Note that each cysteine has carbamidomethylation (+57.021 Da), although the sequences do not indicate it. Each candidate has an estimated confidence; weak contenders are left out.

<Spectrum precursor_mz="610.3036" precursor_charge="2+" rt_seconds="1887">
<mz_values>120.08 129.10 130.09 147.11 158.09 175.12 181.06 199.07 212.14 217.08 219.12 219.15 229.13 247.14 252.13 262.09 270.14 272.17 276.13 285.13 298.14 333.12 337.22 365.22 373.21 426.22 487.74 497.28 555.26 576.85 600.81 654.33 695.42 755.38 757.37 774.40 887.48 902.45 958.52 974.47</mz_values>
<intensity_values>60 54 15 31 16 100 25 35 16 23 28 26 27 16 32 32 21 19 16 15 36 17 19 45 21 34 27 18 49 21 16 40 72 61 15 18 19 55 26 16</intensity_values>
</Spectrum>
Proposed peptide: NM(+15.99)AIQQELEK - good
Modified residues: oxidation on M2
Molecular formula: C50H86N14O19S
Explained intensity: 19%
Bond coverage: 4 of 9
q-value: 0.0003
Source protein: STAM-binding protein (STAMBP, O95630)
Location: 135-144
Protein's organism: Homo sapiens
Precursor neutral mass: 1218.593 Da
Residues whose order the peaks leave open: N1-M2, Q5-E9
Assigned peaks:
y1-18 129.10
y1-17 130.09
y1 147.11
b2 262.09
b3 333.12
y6-17 757.37
y6 774.40
y7 887.48
y8 958.52

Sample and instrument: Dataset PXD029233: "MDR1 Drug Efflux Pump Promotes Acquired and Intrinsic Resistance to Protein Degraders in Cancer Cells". Organism(s): Homo sapiens. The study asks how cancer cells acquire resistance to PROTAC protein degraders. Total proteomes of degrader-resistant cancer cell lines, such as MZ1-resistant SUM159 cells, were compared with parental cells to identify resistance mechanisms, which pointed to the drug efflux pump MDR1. Cells lysed in HEPES/4% SDS; LysC and trypsin digestion; C18 and PGC cleanup; label-free nanoLC on a 50 cm C18 column with a 305 min gradient; Q Exactive or Q Exactive Plus, top-15 data-dependent acquisition. The proteins underwent trypsin digestion. For these spectra the fragmentation method was HCD.